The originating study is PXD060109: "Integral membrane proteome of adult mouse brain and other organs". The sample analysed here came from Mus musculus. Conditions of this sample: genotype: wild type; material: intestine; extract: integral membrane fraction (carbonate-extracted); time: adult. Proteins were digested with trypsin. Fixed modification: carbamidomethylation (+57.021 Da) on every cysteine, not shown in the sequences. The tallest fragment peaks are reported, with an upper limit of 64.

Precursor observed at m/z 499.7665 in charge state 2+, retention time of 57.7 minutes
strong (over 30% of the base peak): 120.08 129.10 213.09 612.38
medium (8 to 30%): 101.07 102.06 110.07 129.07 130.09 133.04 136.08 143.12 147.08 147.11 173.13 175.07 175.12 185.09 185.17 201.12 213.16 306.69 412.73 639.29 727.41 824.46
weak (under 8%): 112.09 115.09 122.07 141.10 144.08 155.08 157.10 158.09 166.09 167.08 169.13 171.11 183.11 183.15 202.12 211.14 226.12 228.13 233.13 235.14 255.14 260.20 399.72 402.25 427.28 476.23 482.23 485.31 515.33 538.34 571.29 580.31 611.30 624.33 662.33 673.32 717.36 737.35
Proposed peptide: SSPDPLQVR
Est. probability: 99%
Next best: none in contention
Bond coverage: 6 of 8; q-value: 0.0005; Source protein: Aminopeptidase NAALADL1 (Naaladl1, Q7M758); Position in protein: 650-658; Species: Mus musculus; Observed mass: 997.518 Da
Fragment assignments: 612.38 [y(5)] | 306.69 [y(5)²⁺] | 175.12 [y(1)] | 412.73 [y(7)²⁺] | 147.08 [a(2)] | 727.41 [y(6)] | 824.46 [y(7)] | 175.07 [b(2)] | 101.07 [imm Q] | 515.33 [y(4)] | 112.09 [imm R-NH3] | 158.09 [y(1)-NH3] | 402.25 [y(3)]